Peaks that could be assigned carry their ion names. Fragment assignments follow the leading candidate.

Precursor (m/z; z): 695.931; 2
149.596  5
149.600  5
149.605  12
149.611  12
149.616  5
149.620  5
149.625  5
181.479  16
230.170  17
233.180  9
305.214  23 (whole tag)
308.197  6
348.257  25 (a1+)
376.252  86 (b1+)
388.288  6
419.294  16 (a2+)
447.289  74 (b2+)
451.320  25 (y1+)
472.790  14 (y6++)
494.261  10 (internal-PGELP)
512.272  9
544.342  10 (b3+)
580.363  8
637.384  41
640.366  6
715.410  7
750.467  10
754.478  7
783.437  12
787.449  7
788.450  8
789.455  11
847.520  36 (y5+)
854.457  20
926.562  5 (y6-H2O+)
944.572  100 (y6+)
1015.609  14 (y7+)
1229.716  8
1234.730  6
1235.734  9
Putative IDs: {"(+304.21)-AAPGELPK(+304.21)": "medium"}
Measured neutral mass: 1389.847 Da

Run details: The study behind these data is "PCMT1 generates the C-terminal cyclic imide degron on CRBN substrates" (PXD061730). The study covers Homo sapiens and Mus musculus. Recorded for this sample: run type: fraction series; material: hippocampus; tmt channels: wild type and Crbn knockout mice (4 each); fraction: 7. The peptides come from proteins digested with trypsin. Instrument and fragmentation method: Orbitrap Eclipse, HCD.